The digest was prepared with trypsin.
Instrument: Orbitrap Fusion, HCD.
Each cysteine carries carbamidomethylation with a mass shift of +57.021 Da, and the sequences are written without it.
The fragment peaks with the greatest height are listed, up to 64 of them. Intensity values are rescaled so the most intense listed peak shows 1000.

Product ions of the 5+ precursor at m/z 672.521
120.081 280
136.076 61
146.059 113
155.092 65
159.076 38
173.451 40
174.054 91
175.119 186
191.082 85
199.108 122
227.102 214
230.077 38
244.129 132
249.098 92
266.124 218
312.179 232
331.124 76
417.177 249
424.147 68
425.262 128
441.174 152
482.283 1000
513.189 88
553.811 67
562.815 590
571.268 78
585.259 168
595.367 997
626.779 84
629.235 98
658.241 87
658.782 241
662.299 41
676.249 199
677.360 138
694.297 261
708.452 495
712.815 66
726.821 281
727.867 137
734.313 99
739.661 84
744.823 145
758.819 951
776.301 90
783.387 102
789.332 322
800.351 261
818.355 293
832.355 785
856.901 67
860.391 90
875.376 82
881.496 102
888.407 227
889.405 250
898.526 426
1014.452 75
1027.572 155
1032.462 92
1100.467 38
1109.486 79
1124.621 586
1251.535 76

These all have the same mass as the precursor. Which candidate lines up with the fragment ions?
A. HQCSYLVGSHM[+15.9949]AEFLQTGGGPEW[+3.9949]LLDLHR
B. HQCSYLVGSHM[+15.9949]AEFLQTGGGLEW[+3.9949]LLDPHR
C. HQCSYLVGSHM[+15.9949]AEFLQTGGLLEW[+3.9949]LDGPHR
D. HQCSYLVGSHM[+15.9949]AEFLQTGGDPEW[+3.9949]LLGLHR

D - HQCSYLVGSHM[+15.9949]AEFLQTGGDPEW[+3.9949]LLGLHR. Matched b and y ions: 16 for A, 15 for B, 15 for C and 23 for D.

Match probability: 0.90
Annotation:
immonium F	120.081
immonium Y	136.076
internal-TG	159.076
y1	175.119
internal-PE-CO	199.108
internal-PE	227.102
internal-GGD	230.077
internal-VGS	244.129
b2-NH3	249.098
b2	266.124
y2	312.179
internal-TGGD	331.124
internal-PEW[+3.9949]	417.177
y3	425.262
y4	482.283
b4	513.189
y9-H2O²⁺	553.811
y9²⁺	562.815
b10²⁺	585.259
y5	595.367
b5-H2O	658.241
b11²⁺	658.782
b5	676.249
y12²⁺	677.360
b12²⁺	694.297
y6	708.452
y13²⁺	727.867
b13²⁺	758.819
y14-NH3²⁺	783.387
b6	789.332
b14²⁺	832.355
y7-NH3	881.496
b7	888.407
b7+i	889.405
y7	898.526
b9-H2O	1014.452
y8	1027.572
b9	1032.462
b20-NH3²⁺	1109.486
y9	1124.621